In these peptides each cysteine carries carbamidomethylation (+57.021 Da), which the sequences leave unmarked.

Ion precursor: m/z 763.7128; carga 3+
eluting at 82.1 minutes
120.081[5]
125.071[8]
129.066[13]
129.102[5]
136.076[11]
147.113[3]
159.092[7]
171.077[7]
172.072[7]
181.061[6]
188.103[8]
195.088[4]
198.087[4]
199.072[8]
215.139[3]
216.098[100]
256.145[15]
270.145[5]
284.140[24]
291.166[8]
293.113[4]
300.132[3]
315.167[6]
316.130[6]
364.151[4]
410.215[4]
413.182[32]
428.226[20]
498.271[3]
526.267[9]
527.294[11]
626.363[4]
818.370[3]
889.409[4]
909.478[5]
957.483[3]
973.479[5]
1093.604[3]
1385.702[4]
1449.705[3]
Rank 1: TNVPWEIYEALAEM[Oxidation]VVHGSK - very likely, 90%
Formula: C103H157N25O32S; Share of listed intensity explained: 83%; Protein: Lipoprotein, putative (TDE_1072, Q73NT0); Residues: 630-649; Taxon: Treponema denticola
Peak identities: b2 = 216.098; internal PWE = 413.182; internal PW = 284.140; y4 = 428.226; internal PW-CO = 256.145; imm Y = 136.076; y5 = 527.294; internal PWEI = 526.267; y3 = 291.166; b2-NH3 = 199.072; a2 = 188.103; imm W = 159.092; b3 = 315.167; internal WE = 316.130; y9-CH4SO = 909.478; y9 = 973.479; y1-H2O = 129.102; y13-CH4SO = 1385.702; y6 = 626.363; internal YE = 293.113; internal YEA = 364.151; internal HG = 195.088; y4-H2O = 410.215; b2-H2O = 198.087; y1 = 147.113; y13 = 1449.705; y11-CH4SO = 1093.604; internal PWEIYE = 818.370

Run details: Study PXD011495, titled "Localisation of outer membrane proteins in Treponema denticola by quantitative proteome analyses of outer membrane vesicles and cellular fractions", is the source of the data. Derived from Treponema denticola ATCC 35405. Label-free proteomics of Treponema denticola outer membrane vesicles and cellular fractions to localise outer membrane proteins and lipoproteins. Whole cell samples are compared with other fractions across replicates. Recorded for this sample: strain: ATCC 35405. The protease here was trypsin. Which instrument and fragmentation? Q Exactive and HCD.